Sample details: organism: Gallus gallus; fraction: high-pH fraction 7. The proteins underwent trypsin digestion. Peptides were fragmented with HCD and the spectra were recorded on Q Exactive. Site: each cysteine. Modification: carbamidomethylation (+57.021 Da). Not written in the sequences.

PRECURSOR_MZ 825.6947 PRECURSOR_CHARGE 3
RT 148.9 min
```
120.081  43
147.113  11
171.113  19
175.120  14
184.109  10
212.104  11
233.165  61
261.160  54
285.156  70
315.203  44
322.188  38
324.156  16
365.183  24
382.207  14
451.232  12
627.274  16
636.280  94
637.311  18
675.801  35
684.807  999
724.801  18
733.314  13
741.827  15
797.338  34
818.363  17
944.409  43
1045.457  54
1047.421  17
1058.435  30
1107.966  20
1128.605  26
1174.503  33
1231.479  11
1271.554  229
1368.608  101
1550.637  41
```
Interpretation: LFVGGGFDGSHAVSCMEMYDPAK, probability 0.60; else something unlisted, probability 0.40
Measured neutral mass: 2474.062 Da
Interpreted peaks: 120.081: immonium F; 147.113: y1; 233.165: a2; 261.160: b2; 315.203: y3; 1058.435: y20^2; 1107.966: y21^2; 1231.479: y10